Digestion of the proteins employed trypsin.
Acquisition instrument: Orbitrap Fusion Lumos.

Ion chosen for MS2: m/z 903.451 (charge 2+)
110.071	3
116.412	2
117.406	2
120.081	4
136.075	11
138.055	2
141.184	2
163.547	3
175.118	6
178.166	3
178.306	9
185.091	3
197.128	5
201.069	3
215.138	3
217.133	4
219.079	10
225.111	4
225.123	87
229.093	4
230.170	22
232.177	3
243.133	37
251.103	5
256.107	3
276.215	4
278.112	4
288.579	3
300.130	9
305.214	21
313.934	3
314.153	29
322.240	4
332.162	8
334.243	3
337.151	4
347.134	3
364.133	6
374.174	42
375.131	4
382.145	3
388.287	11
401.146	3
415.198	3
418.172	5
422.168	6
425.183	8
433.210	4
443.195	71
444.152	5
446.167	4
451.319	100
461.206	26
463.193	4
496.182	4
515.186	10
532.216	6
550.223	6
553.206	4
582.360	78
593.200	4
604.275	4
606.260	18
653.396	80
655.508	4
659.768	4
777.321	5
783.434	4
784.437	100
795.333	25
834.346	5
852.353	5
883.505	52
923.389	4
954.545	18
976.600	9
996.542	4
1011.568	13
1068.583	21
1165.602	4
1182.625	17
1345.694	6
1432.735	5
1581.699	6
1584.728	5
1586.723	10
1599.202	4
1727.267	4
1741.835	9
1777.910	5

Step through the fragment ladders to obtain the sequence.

Precursor at m/z 903.451 and 2+, hence neutral mass 1804.887 Da.

Start at 19.018 (water plus a proton) and follow the y series from the C-terminus:
y1 451.319: +432.301 = K(+304.21)
y2 582.360: +131.041 = M
y3 653.396: +71.036 = A
y4 784.437: +131.041 = M
y5 883.505: +99.068 = V
y6 954.545: +71.040 = A
y7 1011.568: +57.023 = G
y8 1068.583: +57.015 = G
y9 1182.625: +114.042 = N
y10 1345.694: +163.069 = Y
y11 1432.735: +87.041 = S
Beyond the last y ion, up to the whole peptide (MH+): 373.16 = an open gap

b ladder from the N-terminus, baseline proton = 1.007:
b2 243.133: +242.126 = possibly E + L/I
b3 374.174: +131.041 = M
b4 461.206: +87.032 = S
b(n) 795.333: +334.127 = an open gap
b(n) 852.353: +57.020 = G
b(n) 923.389: +71.036 = A

Together the steps give <242.126>MSYNGGAVMAMK[+304.2071], with each open stretch written as its mass.

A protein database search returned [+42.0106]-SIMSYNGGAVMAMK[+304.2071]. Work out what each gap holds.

[+42.0106]-SI accounts for the 242.126 gap (calc. 242.127).
The whole peptide comes to 1804.885 Da, against 1804.887 measured.

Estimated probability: 99%
Peaks accounted for: imm(Y) at 136.075; internal MS-H2O at 201.069; a2 at 215.138; internal MS at 219.079; b2-H2O at 225.123; internal NGG at 229.093; b2 at 243.133; internal SY at 251.103; internal YN at 278.112; internal NGGA at 300.130; whole tag at 305.214; internal IMS-H2O at 314.153; internal IMS at 332.162; internal MSY-H2O at 364.133; b3 at 374.174; internal MSY at 382.145; internal SYNG at 422.168; a4 at 433.210; b4-H2O at 443.195; y1 at 451.319; b4 at 461.206; internal MSYN at 496.182; y2 at 582.360; b5-H2O at 606.260; y3 at 653.396; b7-H2O at 777.321; y4 at 784.437; b7 at 795.333; b8-H2O at 834.346; b8 at 852.353; y5 at 883.505; b9 at 923.389; y6 at 954.545; y7 at 1011.568; y8 at 1068.583; y9-NH3 at 1165.602; y9 at 1182.625; y10 at 1345.694; y11 at 1432.735